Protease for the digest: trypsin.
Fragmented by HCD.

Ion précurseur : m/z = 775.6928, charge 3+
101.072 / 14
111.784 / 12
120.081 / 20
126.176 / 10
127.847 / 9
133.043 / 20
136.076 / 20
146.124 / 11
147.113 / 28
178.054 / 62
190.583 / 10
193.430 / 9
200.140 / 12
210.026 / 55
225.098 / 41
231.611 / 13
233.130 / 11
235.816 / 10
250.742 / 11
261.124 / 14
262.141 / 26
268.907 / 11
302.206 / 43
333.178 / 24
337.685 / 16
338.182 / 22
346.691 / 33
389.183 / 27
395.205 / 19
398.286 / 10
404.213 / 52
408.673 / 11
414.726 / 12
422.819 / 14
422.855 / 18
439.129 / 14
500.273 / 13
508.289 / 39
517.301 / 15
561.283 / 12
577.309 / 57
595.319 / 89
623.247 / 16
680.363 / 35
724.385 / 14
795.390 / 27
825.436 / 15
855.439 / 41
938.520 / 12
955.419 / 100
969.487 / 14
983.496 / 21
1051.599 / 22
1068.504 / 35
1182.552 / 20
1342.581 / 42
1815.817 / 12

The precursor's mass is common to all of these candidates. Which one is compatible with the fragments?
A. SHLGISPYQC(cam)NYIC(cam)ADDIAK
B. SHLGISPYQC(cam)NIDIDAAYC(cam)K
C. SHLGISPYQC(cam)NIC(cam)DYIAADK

(C)
Matched b and y ions: 13 for A, 13 for B and 19 for C.

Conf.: near certain
Ion assignments:
147.113 y1
262.141 y2
333.178 y3
404.213 y4
517.301 y5
680.363 y6
795.390 y7
955.419 y8
1068.504 y9
1182.552 y10
1342.581 y11
225.098 b2
338.182 b3
395.205 b4
508.289 b5
595.319 b6
346.691 b7(2+)
855.439 b8
983.496 b9
500.273 y5-NH3
577.309 b6-H2O
337.685 b7-H2O(2+)
233.130 internal PY-CO
261.124 internal PY
389.183 internal PYQ
439.129 internal C(cam)DY
101.072 Imm-Q
133.043 Imm-C(cam)
136.076 Imm-Y